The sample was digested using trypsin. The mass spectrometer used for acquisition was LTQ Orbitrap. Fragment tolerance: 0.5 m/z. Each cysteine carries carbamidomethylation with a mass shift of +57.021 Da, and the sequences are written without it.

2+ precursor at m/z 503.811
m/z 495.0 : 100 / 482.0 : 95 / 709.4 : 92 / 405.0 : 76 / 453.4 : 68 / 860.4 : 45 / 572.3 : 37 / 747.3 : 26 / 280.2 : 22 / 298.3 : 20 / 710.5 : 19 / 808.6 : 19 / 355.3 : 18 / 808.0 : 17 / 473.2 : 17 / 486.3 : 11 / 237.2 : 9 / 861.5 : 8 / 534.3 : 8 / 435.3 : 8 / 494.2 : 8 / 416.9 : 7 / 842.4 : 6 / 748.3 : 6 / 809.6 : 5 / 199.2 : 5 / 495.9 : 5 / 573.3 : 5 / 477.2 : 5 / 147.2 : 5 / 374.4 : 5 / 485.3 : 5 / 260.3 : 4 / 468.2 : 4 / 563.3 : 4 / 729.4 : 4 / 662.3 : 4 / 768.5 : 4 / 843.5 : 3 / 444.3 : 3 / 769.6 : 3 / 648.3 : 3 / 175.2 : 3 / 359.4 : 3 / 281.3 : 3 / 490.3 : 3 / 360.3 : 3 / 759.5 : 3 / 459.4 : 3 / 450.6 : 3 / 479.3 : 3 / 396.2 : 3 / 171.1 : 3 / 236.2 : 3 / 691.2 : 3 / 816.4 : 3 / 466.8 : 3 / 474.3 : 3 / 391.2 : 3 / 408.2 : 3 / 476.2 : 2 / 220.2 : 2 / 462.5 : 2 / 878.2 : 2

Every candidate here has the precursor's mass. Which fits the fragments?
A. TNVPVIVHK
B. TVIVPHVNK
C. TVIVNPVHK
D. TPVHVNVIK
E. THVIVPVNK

Option D: TPVHVNVIK. The b and y ion matches total 6 for A, 4 for B, 3 for C, 19 for D and 5 for E.

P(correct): 99%
Peak labels: 495.0 parent-H2O(2+) | 709.4 y6 | 405.0 y7(2+) | 453.4 y8(2+) | 860.4 b8 | 572.3 y5 | 747.3 b7 | 280.2 b3-H2O | 298.3 b3 | 710.5 y6 iso1 | 808.6 y7 | 355.3 y6(2+) | 473.2 y4 | 237.2 y4(2+) | 861.5 b8 iso1 | 534.3 b5 | 435.3 b4 | 842.4 b8-H2O | 748.3 b7 iso1 | 809.6 y7 iso1 | 199.2 b2 | 573.3 y5 iso1 | 147.2 y1 | 260.3 y2 | 729.4 b7-H2O | 648.3 b6 | 359.4 y3 | 171.1 a2 | 474.3 y4 iso1